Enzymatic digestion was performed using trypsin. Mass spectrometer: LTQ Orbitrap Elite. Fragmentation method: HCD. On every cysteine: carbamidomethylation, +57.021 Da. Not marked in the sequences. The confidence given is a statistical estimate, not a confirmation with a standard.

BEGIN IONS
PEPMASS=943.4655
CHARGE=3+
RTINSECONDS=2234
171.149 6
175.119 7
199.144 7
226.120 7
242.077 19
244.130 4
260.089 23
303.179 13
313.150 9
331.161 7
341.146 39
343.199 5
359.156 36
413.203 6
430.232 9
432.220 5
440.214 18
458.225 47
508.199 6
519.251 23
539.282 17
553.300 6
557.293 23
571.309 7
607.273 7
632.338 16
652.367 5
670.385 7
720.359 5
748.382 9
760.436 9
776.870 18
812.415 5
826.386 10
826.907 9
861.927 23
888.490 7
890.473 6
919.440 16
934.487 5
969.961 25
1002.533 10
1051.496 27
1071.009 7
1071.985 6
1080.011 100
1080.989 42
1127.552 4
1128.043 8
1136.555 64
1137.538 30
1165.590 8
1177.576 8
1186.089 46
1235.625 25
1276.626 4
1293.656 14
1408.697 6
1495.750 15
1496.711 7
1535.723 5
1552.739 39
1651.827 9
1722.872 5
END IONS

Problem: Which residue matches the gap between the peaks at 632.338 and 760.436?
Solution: The spacing comes out at 128.098. That corresponds to lysine (K), residue mass 128.095.

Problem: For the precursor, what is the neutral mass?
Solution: M = (m/z − 1.00728) × 3 = 2827.375 Da.

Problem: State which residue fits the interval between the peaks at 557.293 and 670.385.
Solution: Gap of 113.092 observed, consistent with residue mass 113.084 for leucine or isoleucine (L/I).

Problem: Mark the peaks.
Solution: 175.119 = y1 +R | 303.179 = y2 +Q | 432.220 = y3 +E | 519.251 = y4 +S | 632.338 = y5 +L | 760.436 = y6 +K | 888.490 = y7 +Q | 1002.533 = y8 +N | 1165.590 = y9 +Y | 1293.656 = y10 +Q | 1408.697 = y11 +D | 1552.739 = y13 +GS | 776.870 = y13²⁺ | 1651.827 = y14 +V | 1722.872 = y15 +A | 861.927 = y15²⁺ | 919.440 = y16²⁺ +D | 969.961 = y17²⁺ +T | 1051.496 = y18²⁺ +Y | 1080.011 = y19²⁺ +G | 1136.555 = y20²⁺ +L | 1186.089 = y21²⁺ +V | 1235.625 = y22²⁺ +V | 260.089 = b3 +DGS | 359.156 = b4 +V | 458.225 = b5 +V | 557.293 = b6 +V | 670.385 = b7 +L | 890.473 = b9 +GY | 1177.576 = b12 +TDA | 1276.626 = b13 +V | 1535.723 = b16 +GSD | 1071.009 = y19-H2O²⁺ | 1127.552 = y20-H2O²⁺ | 1128.043 = y20-NH3²⁺ | 242.077 = b3-H2O | 341.146 = b4-H2O | 440.214 = b5-H2O | 539.282 = b6-H2O | 652.367 = b7-H2O | 331.161 = a4 | 430.232 = a5 | 171.149 = VV-CO internal | 199.144 = VV internal | 226.120 = GSV-H2O internal | 244.130 = GSV internal | 343.199 = GSVV internal

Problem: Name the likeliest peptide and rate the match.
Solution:
1) DGSVVVLGYTDAVGSDQYNQKLSEQR (confidence 0.99)

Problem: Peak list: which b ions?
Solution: b3, b4, b5, b6, b7, b9, b12, b13 and b16.

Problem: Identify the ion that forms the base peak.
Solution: The annotation at m/z 1080.011 is y19²⁺, which stands for the last 19 residues (GYTDAVGSDQYNQKLSEQR), charge 2+.

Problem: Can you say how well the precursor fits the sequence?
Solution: By calculation the m/z is 943.4614, which means an error of +4.3 ppm.

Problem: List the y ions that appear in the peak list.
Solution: y1, y2, y3, y4, y5, y6, y7, y8, y9, y10, y11, y13, y14, y15, y16, y17, y18, y19, y20, y21 and y22.